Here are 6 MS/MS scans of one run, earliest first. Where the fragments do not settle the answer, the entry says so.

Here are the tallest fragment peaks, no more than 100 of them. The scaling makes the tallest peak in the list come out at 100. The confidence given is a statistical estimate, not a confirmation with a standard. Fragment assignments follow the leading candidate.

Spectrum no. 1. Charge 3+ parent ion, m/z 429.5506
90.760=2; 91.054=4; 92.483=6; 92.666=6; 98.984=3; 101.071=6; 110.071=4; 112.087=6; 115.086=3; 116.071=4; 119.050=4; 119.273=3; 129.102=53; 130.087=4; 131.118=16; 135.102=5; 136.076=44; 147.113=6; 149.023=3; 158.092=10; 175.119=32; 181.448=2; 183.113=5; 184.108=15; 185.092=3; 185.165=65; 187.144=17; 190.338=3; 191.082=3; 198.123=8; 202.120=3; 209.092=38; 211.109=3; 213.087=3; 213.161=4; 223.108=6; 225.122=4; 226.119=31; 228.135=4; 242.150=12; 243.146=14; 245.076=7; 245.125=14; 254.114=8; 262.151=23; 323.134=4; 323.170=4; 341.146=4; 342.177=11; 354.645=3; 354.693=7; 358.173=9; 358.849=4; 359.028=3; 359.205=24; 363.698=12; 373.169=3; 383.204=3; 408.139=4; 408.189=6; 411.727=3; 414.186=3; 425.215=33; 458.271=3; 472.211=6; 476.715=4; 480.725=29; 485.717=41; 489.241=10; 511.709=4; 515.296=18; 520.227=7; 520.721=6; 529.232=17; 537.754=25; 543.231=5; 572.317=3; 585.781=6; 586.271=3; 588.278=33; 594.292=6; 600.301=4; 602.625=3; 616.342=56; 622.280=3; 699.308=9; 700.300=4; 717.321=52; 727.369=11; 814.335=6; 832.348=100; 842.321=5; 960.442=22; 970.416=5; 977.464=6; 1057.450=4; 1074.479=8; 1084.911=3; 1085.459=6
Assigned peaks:
- 175.119: y1
- 262.151: y2
- 425.215: y3
- 588.278: y4
- 717.321: y5
- 832.348: y6
- 960.442: y7
- 480.725: y7²⁺
- 1074.479: y8
- 594.292: y9²⁺
- 213.161: b2
- 158.092: y1-NH3
- 245.125: y2-NH3
- 408.189: y3-NH3
- 699.308: y5-H2O
- 700.300: y5-NH3
- 814.335: y6-H2O
- 472.211: y7-NH3²⁺
- 1057.450: y8-NH3
- 529.232: y8-NH3²⁺
- 585.781: y9-NH3²⁺
- 185.165: a2
- 228.135: int(IN)
- 243.146: int(NK)
- 245.076: int(DE)
- 358.173: int(NKD)
- 408.139: int(DEY)
- 112.087: immonium R-NH3
- 136.076: immonium Y
Suggested sequence: VINKDEYYSR
P(correct): 0.99

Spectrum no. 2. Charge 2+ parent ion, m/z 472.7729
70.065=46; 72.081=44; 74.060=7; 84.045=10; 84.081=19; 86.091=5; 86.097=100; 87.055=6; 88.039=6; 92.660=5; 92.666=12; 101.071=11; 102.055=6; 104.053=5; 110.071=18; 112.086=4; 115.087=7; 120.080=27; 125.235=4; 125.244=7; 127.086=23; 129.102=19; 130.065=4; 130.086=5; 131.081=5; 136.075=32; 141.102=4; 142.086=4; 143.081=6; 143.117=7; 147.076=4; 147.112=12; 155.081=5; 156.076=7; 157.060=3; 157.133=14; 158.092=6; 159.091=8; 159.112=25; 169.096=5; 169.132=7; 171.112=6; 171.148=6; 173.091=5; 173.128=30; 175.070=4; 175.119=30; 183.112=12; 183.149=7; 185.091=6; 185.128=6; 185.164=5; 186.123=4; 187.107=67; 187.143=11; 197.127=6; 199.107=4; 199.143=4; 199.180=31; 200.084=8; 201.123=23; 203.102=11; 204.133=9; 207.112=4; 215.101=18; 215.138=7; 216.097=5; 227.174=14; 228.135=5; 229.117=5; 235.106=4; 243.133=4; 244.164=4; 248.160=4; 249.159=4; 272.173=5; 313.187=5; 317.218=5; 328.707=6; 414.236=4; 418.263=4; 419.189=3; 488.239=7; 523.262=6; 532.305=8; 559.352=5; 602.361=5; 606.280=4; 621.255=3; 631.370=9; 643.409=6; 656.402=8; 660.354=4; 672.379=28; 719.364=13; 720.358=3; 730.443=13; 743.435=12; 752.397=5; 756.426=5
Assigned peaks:
- 147.112: y1
- 204.133: y2
- 317.218: y3
- 418.263: y4
- 532.305: y5
- 631.370: y6
- 730.443: y7
- 215.101: b2
- 129.102: y1-H2O
- 130.086: y1-NH3
- 186.123: y2-H2O
- 201.123: y4-NH3²⁺
- 88.039: a1
- 187.107: a2
- 313.187: int(VVN)
- 72.081: immonium V
- 74.060: immonium T
- 84.081: immonium K-NH3
- 86.097: immonium L/I
- 87.055: immonium N
Suggested sequence: DVVVNTLGK
P(correct): 0.95

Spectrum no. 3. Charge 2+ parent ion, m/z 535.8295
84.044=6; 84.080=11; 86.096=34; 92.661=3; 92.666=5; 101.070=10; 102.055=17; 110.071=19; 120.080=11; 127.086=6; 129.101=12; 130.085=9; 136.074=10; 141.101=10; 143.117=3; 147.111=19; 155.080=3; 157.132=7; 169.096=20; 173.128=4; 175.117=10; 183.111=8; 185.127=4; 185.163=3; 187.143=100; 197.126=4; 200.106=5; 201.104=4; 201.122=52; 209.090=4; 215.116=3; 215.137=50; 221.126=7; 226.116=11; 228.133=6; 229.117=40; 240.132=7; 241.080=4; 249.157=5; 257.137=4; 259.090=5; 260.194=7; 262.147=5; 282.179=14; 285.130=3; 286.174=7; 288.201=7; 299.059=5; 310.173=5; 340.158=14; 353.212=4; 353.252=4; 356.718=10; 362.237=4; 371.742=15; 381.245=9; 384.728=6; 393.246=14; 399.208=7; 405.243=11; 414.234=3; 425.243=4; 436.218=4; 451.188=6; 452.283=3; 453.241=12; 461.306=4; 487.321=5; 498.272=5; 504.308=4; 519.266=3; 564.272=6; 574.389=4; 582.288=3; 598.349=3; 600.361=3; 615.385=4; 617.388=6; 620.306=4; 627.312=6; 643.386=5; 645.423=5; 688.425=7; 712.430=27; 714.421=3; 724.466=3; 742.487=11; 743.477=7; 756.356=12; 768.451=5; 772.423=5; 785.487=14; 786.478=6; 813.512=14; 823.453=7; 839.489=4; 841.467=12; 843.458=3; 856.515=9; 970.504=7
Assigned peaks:
- 147.111: y1
- 405.243: y3
- 504.308: y4
- 617.388: y5
- 688.425: y6
- 785.487: y7
- 393.246: y7²⁺
- 856.515: y8
- 215.137: b2
- 286.174: b3
- 129.101: y1-H2O
- 130.085: y1-NH3
- 600.361: y5-NH3
- 768.451: y7-NH3
- 384.728: y7-NH3²⁺
- 839.489: y8-NH3
- 197.126: b2-H2O
- 187.143: a2
- 240.132: int(APA)
- 282.179: int(IAP)
- 353.212: int(IAPA)
- 381.245: int(PALV)
- 84.080: immonium K-NH3
- 86.096: immonium L/I
Suggested sequence: TIAPALVSK[+43.0058]K
P(correct): 0.85

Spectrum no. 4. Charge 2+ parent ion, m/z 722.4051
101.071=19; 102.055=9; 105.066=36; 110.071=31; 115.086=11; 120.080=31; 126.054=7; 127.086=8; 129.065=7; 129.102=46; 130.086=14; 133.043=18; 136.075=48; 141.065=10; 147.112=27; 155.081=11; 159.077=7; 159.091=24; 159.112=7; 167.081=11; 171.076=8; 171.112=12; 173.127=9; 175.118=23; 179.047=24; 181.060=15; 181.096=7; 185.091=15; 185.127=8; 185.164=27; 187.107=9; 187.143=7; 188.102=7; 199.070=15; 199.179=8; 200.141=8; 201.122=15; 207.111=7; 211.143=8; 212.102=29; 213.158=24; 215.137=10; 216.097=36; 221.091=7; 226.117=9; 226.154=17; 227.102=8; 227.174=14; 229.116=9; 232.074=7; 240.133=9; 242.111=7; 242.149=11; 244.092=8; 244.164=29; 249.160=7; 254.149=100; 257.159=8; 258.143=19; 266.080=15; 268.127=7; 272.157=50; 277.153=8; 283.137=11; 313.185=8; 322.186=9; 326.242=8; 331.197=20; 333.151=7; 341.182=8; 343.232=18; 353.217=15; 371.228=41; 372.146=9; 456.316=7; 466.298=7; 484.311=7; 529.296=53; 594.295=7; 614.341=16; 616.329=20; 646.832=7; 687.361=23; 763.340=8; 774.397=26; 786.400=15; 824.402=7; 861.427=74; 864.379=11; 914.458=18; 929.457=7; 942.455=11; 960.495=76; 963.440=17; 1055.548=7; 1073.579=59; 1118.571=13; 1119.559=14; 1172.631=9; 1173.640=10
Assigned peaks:
- 147.112: y1
- 960.495: y7
- 1073.579: y8
- 171.112: b2
- 272.157: b3
- 371.228: b4
- 484.311: b5
- 129.102: y1-H2O
- 130.086: y1-NH3
- 258.143: y2-H2O
- 254.149: b3-H2O
- 353.217: b4-H2O
- 466.298: b5-H2O
- 244.164: a3
- 343.232: a4
- 456.316: a5
- 102.055: immonium E
- 159.091: immonium W
Suggested sequence: LGTVIRK[+43.0058]WNGEK
P(correct): 0.35

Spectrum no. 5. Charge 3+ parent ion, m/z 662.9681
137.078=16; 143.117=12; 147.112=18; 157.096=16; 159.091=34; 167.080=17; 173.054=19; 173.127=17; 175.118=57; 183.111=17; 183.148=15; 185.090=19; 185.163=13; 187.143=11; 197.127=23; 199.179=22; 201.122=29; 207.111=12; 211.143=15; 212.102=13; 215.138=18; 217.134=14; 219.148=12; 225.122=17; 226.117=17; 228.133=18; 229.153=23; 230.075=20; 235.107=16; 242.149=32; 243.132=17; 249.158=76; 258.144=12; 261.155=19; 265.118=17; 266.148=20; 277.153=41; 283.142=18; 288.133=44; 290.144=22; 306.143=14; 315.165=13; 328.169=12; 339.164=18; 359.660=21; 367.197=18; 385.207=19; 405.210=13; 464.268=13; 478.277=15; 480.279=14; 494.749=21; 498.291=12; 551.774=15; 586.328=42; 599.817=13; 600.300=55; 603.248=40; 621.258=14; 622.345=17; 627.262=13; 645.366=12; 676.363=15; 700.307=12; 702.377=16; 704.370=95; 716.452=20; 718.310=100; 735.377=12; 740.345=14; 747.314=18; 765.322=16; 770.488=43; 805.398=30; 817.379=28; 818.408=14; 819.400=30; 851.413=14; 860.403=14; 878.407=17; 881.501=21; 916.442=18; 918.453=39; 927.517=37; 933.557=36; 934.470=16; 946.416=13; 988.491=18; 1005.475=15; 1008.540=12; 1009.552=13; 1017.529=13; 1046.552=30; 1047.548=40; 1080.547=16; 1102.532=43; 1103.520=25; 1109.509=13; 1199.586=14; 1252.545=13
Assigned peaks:
- 175.118: y1
- 290.144: y2
- 621.258: y4
- 718.310: y5
- 359.660: y5²⁺
- 817.379: y6
- 946.416: y7
- 242.149: b2
- 765.322: b6
- 878.407: b7
- 603.248: y4-H2O
- 700.307: y5-H2O
- 225.122: b2-NH3
- 747.314: b6-H2O
- 860.403: b7-H2O
- 1252.545: b10-NH3
- 159.091: immonium W
Suggested sequence: QLC[+57.0215]SFEIYEVPW[+15.9949]EDR
P(correct): 0.70

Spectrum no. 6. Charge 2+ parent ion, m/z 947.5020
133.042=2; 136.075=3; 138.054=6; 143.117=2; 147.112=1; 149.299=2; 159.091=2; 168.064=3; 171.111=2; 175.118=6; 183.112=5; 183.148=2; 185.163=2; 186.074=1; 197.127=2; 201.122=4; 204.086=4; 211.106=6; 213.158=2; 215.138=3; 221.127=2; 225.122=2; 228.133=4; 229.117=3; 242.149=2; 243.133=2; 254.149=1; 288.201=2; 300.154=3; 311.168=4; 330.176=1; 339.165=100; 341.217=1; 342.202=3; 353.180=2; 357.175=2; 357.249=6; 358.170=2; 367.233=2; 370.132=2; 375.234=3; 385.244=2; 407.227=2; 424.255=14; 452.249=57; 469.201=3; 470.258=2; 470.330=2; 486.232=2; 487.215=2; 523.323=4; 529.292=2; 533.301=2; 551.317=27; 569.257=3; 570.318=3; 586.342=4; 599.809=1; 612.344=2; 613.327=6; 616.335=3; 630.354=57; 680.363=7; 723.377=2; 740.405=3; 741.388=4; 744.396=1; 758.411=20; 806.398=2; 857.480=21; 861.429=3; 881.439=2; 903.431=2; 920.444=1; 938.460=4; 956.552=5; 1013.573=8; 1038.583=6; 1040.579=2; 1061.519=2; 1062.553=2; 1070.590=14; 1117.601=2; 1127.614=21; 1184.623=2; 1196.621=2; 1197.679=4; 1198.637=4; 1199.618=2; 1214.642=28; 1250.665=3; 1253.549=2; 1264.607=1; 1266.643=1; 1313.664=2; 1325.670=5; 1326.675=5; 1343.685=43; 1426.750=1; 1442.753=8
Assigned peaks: -
Suggested sequence: not identified

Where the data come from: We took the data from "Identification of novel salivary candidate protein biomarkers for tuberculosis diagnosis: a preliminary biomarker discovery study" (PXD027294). Species of origin: Homo sapiens. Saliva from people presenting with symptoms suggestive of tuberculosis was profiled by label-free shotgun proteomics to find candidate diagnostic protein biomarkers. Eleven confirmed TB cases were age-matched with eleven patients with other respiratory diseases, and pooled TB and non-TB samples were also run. Sample details: material: saliva. Digest: trypsin. Instrument and fragmentation method: Q Exactive, HCD.